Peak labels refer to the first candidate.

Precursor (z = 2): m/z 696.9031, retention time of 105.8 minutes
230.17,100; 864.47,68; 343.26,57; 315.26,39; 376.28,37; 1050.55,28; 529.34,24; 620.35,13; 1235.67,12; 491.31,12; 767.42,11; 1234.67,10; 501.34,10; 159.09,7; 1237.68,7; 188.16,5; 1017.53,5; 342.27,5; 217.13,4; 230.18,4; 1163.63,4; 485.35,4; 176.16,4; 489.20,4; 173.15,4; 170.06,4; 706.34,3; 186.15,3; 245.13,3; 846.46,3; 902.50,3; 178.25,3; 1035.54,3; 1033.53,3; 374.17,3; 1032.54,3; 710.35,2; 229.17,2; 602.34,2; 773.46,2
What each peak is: [(376.28, "y1"), (491.31, "y2"), (620.35, "y3"), (767.42, "y4"), (864.47, "y5"), (1050.55, "y6"), (343.26, "b1"), (529.34, "b2"), (773.46, "b4"), (902.50, "b5"), (1017.53, "b6"), (602.34, "y3-H2O"), (846.46, "y5-H2O"), (1032.54, "y6-H2O"), (1033.53, "y6-NH3"), (315.26, "a1"), (501.34, "a2"), (217.13, "internal-PF-CO"), (245.13, "internal-PF"), (374.17, "internal-PFE"), (489.20, "internal-PFED"), (159.09, "imm. W"), (230.17, "whole tag")]
Possible identities:
#1 (tmt)-IWPFEDK(tmt)	very high
Mods: a TMT 6/10/11-plex tag on the N-terminus and a TMT 6/10/11-plex tag on K7
Error: +4.4 ppm
Matched intensity: 85%
From protein: 5-methylthioadenosine/S-adenosylhomocysteine deaminase (mtaD, B8FRL9)
Taxon: Desulfitobacterium hafniense
Order not shown by the fragments: none

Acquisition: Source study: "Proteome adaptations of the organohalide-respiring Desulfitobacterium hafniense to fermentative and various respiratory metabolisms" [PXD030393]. Sample source (organism): Desulfitobacterium hafniense DCB-2. Protease: trypsin. The spectra come from Orbitrap Fusion Lumos, and fragmentation was by HCD.